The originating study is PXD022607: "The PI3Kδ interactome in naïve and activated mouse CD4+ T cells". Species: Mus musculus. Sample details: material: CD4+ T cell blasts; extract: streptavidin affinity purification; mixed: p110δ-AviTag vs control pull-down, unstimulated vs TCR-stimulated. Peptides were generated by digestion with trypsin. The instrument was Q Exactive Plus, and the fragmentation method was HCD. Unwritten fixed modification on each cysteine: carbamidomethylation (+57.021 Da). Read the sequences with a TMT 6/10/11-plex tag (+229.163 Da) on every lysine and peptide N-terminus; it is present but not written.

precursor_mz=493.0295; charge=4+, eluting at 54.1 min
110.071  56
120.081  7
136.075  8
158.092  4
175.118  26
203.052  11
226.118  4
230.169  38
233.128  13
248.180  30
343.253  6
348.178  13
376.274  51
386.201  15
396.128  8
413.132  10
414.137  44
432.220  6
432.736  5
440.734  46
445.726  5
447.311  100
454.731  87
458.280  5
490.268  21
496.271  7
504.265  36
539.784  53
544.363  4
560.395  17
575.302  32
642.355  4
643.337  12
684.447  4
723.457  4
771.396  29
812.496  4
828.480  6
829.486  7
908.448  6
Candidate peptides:
1. EHFQHVAAPYIAK (0.99)
Calculated mass: 1968.0987 Da | Intensity explained: 67% | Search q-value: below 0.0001 | Protein: Activity-dependent neuroprotector homeobox protein (Adnp, Q9Z103) | Protein's organism: Mus musculus | Order not fixed by the main ion series: E1-H2
Peak identities: 447.311 = y(2), 454.731 = b(5)^2, 110.071 = immonium H, 539.784 = b(7)^2, 376.274 = y(1), 230.169 = intact tag, 504.265 = b(6)^2, 575.302 = b(8)^2, 771.396 = b(4), 560.395 = y(3), 386.201 = b(4)^2, 643.337 = b(3), 136.075 = immonium Y, 496.271 = b(2), 120.081 = immonium F, 908.448 = b(5), 445.726 = b(5)-H2O^2, 723.457 = y(4)